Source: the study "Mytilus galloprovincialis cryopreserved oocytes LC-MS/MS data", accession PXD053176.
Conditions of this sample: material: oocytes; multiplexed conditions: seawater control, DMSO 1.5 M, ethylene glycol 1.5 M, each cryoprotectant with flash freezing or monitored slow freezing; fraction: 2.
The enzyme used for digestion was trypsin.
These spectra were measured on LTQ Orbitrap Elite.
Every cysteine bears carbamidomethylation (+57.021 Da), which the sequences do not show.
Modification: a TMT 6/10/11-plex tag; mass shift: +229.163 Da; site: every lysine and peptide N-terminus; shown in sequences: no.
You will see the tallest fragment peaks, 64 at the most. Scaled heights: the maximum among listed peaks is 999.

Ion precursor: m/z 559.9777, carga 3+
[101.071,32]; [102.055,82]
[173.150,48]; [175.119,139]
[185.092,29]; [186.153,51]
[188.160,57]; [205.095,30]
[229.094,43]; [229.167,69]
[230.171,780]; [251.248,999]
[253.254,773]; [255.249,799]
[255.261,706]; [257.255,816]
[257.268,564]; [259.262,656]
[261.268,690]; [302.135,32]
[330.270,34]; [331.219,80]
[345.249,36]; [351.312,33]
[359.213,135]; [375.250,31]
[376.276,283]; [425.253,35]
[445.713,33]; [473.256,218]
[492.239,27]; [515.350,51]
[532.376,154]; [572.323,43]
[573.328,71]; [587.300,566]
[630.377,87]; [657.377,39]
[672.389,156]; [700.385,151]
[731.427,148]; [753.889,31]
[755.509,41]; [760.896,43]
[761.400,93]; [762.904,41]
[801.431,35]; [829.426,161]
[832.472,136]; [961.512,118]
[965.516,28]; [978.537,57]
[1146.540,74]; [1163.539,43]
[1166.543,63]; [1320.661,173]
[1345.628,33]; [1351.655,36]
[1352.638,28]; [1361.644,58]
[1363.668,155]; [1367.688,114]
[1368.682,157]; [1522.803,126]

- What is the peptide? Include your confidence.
  ENNLETTDRK
Confidence: 0.99

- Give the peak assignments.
  102.055 immonium E, 230.171 intact tag, 331.219 a(1), 359.213 b(1), 376.276 y(1), 425.253 y(5) 2+, 473.256 b(2), 515.350 y(2)-NH3, 532.376 y(2), 587.300 b(3), 630.377 y(3)-NH3, 672.389 a(4), 700.385 b(4), 731.427 y(4)-NH3, 801.431 a(5), 829.426 b(5), 832.472 y(5)-NH3, 961.512 y(6)-NH3, 978.537 y(6), 1146.540 b(8)

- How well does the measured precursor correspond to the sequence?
  The calculated m/z comes out at 559.9772, for an error of +0.8 ppm.

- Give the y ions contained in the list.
  y1, y2, y5 and y6.

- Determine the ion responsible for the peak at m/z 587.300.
  The signal at m/z 587.300 corresponds to b(3), namely the first 3 residues (ENN), charge 1+.